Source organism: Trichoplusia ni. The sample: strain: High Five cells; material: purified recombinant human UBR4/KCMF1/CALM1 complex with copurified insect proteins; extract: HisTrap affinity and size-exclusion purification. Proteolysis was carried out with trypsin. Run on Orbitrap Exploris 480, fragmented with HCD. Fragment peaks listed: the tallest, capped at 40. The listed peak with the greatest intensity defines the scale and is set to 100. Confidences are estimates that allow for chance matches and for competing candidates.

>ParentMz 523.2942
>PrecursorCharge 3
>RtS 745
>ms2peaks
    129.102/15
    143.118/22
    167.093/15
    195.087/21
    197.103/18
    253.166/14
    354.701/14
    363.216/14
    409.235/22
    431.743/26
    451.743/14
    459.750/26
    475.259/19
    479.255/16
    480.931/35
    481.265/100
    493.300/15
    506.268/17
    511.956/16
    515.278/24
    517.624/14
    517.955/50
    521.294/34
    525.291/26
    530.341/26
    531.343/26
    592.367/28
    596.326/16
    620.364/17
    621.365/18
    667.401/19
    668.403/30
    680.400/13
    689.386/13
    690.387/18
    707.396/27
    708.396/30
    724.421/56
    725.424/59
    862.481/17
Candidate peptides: {"LRGH(cam)VSHGHGRIGK": 0.20, "(cam)-LRGHVSHGHGRIGK": 0.20}
The fragments leave the site open.
Neutral mass: 1566.861 Da
Identified fragments (first sequence):
y7: 724.421
b4: 521.294
a5: 592.367
b6: 707.396
y5: 530.341
y6: 667.401
b5: 620.364
a4: 493.300
y1-H2O: 129.102
precursor-NH3^3: 517.624
b2-NH3: 253.166
b6-H2O: 689.386